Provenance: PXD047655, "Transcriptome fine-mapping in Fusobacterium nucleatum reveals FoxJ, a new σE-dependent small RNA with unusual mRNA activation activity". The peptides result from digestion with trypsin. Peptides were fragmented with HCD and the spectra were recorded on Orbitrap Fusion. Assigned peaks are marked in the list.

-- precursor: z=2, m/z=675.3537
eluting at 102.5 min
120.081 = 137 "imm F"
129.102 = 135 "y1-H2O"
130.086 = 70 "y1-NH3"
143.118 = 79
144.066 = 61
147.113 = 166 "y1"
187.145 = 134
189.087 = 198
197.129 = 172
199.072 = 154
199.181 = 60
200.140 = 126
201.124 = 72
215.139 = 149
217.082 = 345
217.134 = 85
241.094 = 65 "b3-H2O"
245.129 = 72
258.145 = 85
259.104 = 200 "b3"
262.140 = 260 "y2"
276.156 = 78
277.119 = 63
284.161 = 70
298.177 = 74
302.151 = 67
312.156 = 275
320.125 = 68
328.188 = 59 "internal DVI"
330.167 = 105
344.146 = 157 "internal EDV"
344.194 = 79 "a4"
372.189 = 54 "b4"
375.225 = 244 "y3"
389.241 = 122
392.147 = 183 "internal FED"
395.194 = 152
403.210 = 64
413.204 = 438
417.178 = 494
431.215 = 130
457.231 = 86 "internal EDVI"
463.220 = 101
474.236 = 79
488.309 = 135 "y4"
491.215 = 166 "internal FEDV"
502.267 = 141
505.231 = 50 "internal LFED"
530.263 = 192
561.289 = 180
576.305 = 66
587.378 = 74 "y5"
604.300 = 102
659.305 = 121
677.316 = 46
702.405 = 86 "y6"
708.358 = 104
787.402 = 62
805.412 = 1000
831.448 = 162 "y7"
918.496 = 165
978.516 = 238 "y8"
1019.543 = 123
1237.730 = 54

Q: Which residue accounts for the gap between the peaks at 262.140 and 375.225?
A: A gap of 113.085 fits leucine or isoleucine (L/I), residue mass 113.084.

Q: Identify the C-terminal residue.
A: Lysine (K).

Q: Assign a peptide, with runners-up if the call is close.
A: GSNLFEDVIIDK
Conf.: firm, 99%
Alternatives: none close
Probably co-isolated: DTLTLPFGDIEK, charge 2, m/z 674.85; its peaks: b2 217.082; y2 276.156; b3 330.167; y3 389.241; b4 431.215; y5 561.289; y6 708.358; y7 805.412; y8 918.496; y9 1019.543